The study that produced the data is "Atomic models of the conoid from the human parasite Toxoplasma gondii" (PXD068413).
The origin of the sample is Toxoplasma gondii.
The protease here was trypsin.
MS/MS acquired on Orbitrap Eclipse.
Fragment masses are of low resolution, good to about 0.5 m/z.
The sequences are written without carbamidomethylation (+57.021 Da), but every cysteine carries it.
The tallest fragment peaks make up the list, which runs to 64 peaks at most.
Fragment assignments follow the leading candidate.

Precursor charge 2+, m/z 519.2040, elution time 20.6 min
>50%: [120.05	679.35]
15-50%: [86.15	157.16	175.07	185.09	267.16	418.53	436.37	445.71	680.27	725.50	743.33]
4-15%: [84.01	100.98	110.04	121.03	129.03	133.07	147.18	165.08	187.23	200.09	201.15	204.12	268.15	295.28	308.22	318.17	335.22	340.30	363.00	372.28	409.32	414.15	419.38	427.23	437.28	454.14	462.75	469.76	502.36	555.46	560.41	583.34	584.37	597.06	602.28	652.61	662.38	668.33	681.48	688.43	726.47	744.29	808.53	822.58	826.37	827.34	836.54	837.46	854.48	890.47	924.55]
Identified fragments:
175.07	y1
335.22	y2
436.37	y3
583.34	y4
743.33	y5
372.28	y5(2+)
890.47	y6
445.71	y6(2+)
295.28	b2
602.28	b4
157.16	y1-18
318.17	y2-17
267.16	a2
427.23	a3
744.29	y5 M+1
First choice: FFCM(ox)TCR
Confidence in the match: secure, 99%
Modified residues: oxidation on M4 | Molecular formula: C43H64N12O12S3 | Bond coverage: 6 of 6 | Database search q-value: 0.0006 | Precursor neutral mass: 1036.393 Da